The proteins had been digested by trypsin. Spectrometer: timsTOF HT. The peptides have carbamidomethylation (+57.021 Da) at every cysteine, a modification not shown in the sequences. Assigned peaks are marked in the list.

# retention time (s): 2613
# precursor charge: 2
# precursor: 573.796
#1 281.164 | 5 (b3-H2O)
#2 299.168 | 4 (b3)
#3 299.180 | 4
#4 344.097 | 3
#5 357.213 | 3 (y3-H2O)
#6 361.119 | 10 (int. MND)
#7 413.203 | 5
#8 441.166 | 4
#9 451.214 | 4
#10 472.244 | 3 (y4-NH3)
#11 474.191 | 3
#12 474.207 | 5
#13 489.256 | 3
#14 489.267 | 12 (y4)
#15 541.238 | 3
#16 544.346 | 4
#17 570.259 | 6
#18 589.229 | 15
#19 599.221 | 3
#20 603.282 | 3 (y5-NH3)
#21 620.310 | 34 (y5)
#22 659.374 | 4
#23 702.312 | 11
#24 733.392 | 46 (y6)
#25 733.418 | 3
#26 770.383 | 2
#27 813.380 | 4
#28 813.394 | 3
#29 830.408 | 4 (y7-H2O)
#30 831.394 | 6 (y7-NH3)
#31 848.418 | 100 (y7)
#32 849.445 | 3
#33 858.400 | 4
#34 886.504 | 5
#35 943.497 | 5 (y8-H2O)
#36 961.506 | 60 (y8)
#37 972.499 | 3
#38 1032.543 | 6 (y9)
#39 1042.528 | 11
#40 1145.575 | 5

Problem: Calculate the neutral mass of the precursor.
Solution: By the relation M = (m/z − 1.00728) × 2, M is 1145.577 Da.

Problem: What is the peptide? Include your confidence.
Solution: NAIDLMNDLK (confidence 99%)

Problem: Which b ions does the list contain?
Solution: b3.